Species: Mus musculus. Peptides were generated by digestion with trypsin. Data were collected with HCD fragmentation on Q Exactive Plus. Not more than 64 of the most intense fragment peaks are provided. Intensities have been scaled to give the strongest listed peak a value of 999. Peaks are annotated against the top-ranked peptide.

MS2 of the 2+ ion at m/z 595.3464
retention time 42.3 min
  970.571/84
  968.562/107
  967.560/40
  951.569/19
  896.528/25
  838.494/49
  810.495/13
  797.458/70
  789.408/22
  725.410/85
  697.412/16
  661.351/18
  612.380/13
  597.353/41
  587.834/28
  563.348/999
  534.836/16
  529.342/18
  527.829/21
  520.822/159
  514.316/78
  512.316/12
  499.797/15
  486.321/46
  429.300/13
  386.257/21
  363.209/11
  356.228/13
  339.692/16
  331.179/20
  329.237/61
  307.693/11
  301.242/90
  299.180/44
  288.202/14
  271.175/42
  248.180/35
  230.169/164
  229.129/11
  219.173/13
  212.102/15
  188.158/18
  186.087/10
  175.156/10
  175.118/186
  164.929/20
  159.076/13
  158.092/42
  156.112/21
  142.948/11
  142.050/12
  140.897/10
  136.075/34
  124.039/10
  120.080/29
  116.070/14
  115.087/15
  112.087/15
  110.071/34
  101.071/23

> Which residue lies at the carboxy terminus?
Arginine (R)

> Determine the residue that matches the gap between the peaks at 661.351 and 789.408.
For a gap of 128.057, the match is glutamine (Q), with residue mass 128.059.

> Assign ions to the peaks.
Q immonium = 101.07, R-17 immonium = 112.09, y(1)-17 = 158.09, y(1) = 175.12, cleaved tag = 230.17, y(2)-17 = 271.18, y(2) = 288.20, a(1) = 301.24, b(1) = 329.24, b(2) = 386.26, a(3) = 486.32, y(4)-17 = 512.32, b(3) = 514.32, y(4) = 529.34, precursor-64^2+ = 563.35, b(4)-64 = 597.35, y(5)-64 = 612.38, b(4) = 661.35, b(5)-64 = 725.41, b(5) = 789.41, y(7)-64 = 797.46, b(6)-64 = 838.49

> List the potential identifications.
(+229.16)-VGQM(+15.99)QILR (99%)

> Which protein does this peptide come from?
WASH complex subunit 5 (Washc5, Q8C2E7), residues 951 to 958.

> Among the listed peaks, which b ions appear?
b1, b2, b3, b4 and b5.

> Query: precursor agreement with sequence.
theoretical_mz=595.3499; error=-5.8 ppm.

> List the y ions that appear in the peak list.
y1, y2 and y4.